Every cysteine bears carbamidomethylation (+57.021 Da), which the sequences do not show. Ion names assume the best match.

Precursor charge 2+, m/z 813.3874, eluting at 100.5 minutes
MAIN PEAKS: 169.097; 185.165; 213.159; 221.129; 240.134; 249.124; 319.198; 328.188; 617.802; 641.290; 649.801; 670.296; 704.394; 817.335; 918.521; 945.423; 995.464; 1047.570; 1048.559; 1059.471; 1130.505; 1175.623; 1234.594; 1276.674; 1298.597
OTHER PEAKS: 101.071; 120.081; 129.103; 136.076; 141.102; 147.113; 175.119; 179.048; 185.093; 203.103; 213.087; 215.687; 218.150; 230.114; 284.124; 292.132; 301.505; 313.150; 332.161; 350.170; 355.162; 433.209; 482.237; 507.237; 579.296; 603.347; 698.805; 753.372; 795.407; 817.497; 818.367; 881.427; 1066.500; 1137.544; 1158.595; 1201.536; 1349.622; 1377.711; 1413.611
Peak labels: 649.801 -> y11++ | 1059.471 -> y8+ | 185.165 -> a2+ | 1298.597 -> y11+ | 670.296 -> y5+ | 1130.505 -> y9+ | 617.802 -> y11-CH4SO++ | 213.159 -> b2+ | 1234.594 -> y11-CH4SO+ | 995.464 -> y8-CH4SO+ | 945.423 -> y7+ | 328.188 -> b3+ | 240.134 -> internal-PAA | 641.290 -> y11-NH3++ | 284.124 -> internal-DPA | 120.081 -> imm F | 175.119 -> y1+ | 507.237 -> y4+ | 1201.536 -> y10+ | 1066.500 -> y9-CH4SO+ | 355.162 -> internal-DPAA | 1413.611 -> y12+ | 1349.622 -> y12-CH4SO+ | 136.076 -> imm Y | 101.071 -> imm Q | 881.427 -> y7-CH4SO+ | 482.237 -> internal-PAANQ | 698.805 -> y12-NH3++ | 753.372 -> y6-CH4SO+
Leading candidate: VLDPAANQFYNM(ox)AR, 0.99
Monoisotopic mass: 1624.7668 Da
Precursor error: -4.0 ppm
Cleavages seen: 9 of 13
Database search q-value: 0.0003
Organism: Gallus gallus
Neutral mass: 1624.760 Da
Order taken from the database: V1-L2, Q8-F9, N11-A13
Likely interfering peptide: TFTTQETITNAVTAK, 2+, precursor 813.42. Ions: 147.113 -> y1+ | 218.150 -> y2+ | 249.124 -> b2+ | 319.198 -> y3+ | 350.170 -> b3+ | 603.347 -> y6+ | 704.394 -> y7+ | 918.521 -> y9+ | 1047.570 -> y10+ | 1137.544 -> b10+ | 1175.623 -> y11+ | 1276.674 -> y12+

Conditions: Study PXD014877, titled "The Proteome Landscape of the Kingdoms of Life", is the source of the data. Recorded for this sample: organism: Gallus gallus; fraction: high-pH fraction 7. For digestion, trypsin was used. Spectra were acquired by HCD fragmentation; the instrument was Q Exactive.